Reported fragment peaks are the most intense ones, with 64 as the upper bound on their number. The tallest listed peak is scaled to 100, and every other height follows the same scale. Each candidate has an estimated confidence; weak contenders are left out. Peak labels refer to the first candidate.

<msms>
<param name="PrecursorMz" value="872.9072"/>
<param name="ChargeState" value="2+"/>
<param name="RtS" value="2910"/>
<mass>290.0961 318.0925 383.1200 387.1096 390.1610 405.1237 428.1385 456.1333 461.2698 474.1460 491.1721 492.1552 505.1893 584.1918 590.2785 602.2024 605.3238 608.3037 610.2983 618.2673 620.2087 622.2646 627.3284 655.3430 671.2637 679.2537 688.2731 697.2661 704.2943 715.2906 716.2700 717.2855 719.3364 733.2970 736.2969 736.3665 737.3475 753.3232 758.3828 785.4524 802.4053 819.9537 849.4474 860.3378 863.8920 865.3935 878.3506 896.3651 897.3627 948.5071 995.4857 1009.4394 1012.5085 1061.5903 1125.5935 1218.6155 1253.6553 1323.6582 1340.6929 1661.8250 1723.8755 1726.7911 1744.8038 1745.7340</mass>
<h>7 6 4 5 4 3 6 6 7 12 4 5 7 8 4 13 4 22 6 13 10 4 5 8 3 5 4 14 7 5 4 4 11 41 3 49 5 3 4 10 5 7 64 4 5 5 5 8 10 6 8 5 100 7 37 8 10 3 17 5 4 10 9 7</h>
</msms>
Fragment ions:
| m/z | ion |
|---|---|
| 461.2698 | y4 |
| 608.3037 | y5 +M(ox) |
| 736.3665 | y6 +Q |
| 849.4474 | y7 +L |
| 1012.5085 | y8 +Y |
| 1125.5935 | y9 +L |
| 1253.6553 | y10 +Q |
| 627.3284 | y10 2+ |
| 1340.6929 | y11 +S |
| 318.0925 | b3 +DDS |
| 405.1237 | b4 +S |
| 492.1552 | b5 +S |
| 620.2087 | b6 +Q |
| 733.2970 | b7 +L |
| 896.3651 | b8 +Y |
| 1009.4394 | b9 +L |
| 719.3364 | y6-NH3 |
| 785.4524 | y7-CH4SO |
| 948.5071 | y8-CH4SO |
| 995.4857 | y8-NH3 |
| 1061.5903 | y9-CH4SO |
| 1323.6582 | y11-NH3 |
| 387.1096 | b4-H2O |
| 474.1460 | b5-H2O |
| 602.2024 | b6-H2O |
| 715.2906 | b7-H2O |
| 716.2700 | b7-NH3 |
| 878.3506 | b8-H2O |
| 290.0961 | a3 |
| 863.8920 | p-H2O 2+ |
| 1744.8038 | p |
| 390.1610 | int(SSSQ) |
Best hit: DDSSSQLYLQM(ox)NSLK - 99%
Modified residues: oxidation on M11; Chemical formula: C72H117N19O29S; Error: +0.8 ppm; Matched intensity: 73%

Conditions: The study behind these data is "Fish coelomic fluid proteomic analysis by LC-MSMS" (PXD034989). Proteins were cut into peptides with trypsin. Instrument: timsTOF Pro.